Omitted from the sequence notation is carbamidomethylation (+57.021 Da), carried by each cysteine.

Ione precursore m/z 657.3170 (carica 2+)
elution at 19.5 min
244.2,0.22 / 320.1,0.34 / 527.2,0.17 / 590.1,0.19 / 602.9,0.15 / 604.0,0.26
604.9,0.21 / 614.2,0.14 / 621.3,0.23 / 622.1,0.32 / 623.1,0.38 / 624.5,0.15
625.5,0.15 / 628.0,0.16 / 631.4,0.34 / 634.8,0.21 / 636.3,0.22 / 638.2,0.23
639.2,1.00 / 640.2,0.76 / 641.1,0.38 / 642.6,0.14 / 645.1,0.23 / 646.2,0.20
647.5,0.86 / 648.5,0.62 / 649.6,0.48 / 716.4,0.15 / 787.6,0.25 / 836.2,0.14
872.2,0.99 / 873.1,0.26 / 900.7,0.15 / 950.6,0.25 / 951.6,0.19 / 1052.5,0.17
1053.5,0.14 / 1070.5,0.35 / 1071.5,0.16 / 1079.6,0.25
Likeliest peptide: AYEYAEETLPK, confident, 99%
Modifications: none
Elemental formula: C60H88N12O21
Explained intensity: 21%
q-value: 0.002
Protein: Hypothetical_protein_-_conserved (LINF_330033600, A0A6L0XN98)
Order not shown by the fragments: E6-L9, P10-K11
Peak annotations:
244.2,0.22 = y2 / 320.1,0.34 = unassigned / 527.2,0.17 = b4 / 590.1,0.19 = unassigned / 602.9,0.15 = unassigned / 604.0,0.26 = unassigned
604.9,0.21 = unassigned / 614.2,0.14 = unassigned / 621.3,0.23 = unassigned / 622.1,0.32 = y10^2 / 623.1,0.38 = unassigned / 624.5,0.15 = unassigned
625.5,0.15 = unassigned / 628.0,0.16 = unassigned / 631.4,0.34 = unassigned / 634.8,0.21 = unassigned / 636.3,0.22 = unassigned / 638.2,0.23 = unassigned
639.2,1.00 = unassigned / 640.2,0.76 = unassigned / 641.1,0.38 = unassigned / 642.6,0.14 = unassigned / 645.1,0.23 = unassigned / 646.2,0.20 = unassigned
647.5,0.86 = unassigned / 648.5,0.62 = unassigned / 649.6,0.48 = unassigned / 716.4,0.15 = y6 / 787.6,0.25 = y7 / 836.2,0.14 = unassigned
872.2,0.99 = unassigned / 873.1,0.26 = unassigned / 900.7,0.15 = unassigned / 950.6,0.25 = y8 / 951.6,0.19 = y8+i / 1052.5,0.17 = b9-H2O
1053.5,0.14 = b9-H2O+i / 1070.5,0.35 = b9 / 1071.5,0.16 = b9+i / 1079.6,0.25 = y9

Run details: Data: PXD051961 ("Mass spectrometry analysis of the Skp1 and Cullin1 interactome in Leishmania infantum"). Organism of origin: Leishmania infantum. Affinity purification–mass spectrometry was used to define the interactomes of the Cullin-1-RING ligase components SKP1 and CUL1 in Leishmania infantum promastigotes. Lines expressing endogenously tagged 3xmyc-mCherry::SKP1 or 3xmyc-mCherry::CUL1 (three replicates each) were immunoprecipitated with anti-myc beads and compared to the untagged parental Cas9 T7 line (two replicates) as a negative control. Conditions of this sample: material: promastigote cells; genotype: 3xmyc-mCherry::SKP1 tagged; treatment: anti-myc pull-down, bait SKP1; extract: anti-myc immunoprecipitate, on-bead tryptic digest. Proteins were cut into peptides with trypsin. Acquisition: CID on LTQ Orbitrap Velos. Fragment masses are of low resolution, good to about 0.5 m/z.